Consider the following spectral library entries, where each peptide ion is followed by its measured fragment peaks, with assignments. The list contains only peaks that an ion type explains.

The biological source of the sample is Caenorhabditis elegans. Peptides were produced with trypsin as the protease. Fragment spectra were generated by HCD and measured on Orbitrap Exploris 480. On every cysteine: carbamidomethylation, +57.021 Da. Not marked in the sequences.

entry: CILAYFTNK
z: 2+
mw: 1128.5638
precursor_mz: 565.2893
masses: [120.081,129.102,130.086,133.043,136.075,147.113,246.126,261.154,274.121,387.202,743.360,856.456]
heights: [295,445,186,138,635,312,999,242,295,168,282,380]
assignment: ["imm(F)","y_1-H2O","y_1-NH3","a_1","imm(Y)","y_1","a_2","y_2","b_2","b_3","y_6","y_7"]
Confidence in the match: 0.90

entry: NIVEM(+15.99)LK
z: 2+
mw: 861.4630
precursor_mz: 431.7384
masses: [129.102,130.085,147.112,200.138,201.122,228.133,229.115,242.183,260.194,277.084,318.175,327.202,343.232,376.152,407.231,472.274,518.262,536.272,571.342,635.340,748.428]
heights: [98,20,70,999,24,137,16,15,50,17,24,17,39,61,64,60,65,209,285,500,16]
assignment: ["y_1-H2O","y_1-NH3","y_1","a_2","internal VE-CO","b_2","internal VE","y_2-H2O","y_2","internal EM(+15.99)","y_5++","b_3","y_3-CH4SO","internal VEM(+15.99)","y_3","y_4-CH4SO","y_4-H2O","y_4","y_5-CH4SO","y_5","y_6"]
Confidence in the match: 0.99

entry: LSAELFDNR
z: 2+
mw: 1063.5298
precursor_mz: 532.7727
masses: [120.080,131.081,159.075,173.127,175.118,183.111,201.122,254.149,288.116,289.160,314.168,383.187,401.201,404.187,551.253,664.337,775.374,793.379,864.414,951.448]
heights: [80,19,23,108,36,121,999,76,47,152,17,13,37,44,153,185,13,117,200,212]
assignment: ["imm(F)","internal SA-CO","internal SA","a_2","y_1","b_2-H2O","b_2","b_3-H2O","internal SAE","y_2","internal AEL","b_4-H2O","b_4","y_3","y_4","y_5","y_6-H2O","y_6","y_7","y_8"]
Confidence in the match: 0.99

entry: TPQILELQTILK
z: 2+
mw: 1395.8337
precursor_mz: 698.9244
masses: [129.102,147.112,171.112,199.106,226.117,260.195,327.167,339.201,412.252,440.248,474.330,602.388,648.401,690.408,715.469,844.505,957.594,1070.684,1198.742]
heights: [556,316,408,164,422,224,319,349,242,373,151,188,320,182,149,712,999,578,258]
assignment: ["y_1-H2O","y_1","a_2","b_2","internal PQ","y_2","b_3","internal PQI","a_4","b_4","y_4","y_5","y_11++","precursor-NH3++","y_6","y_7","y_8","y_9","y_10"]
Confidence in the match: 0.99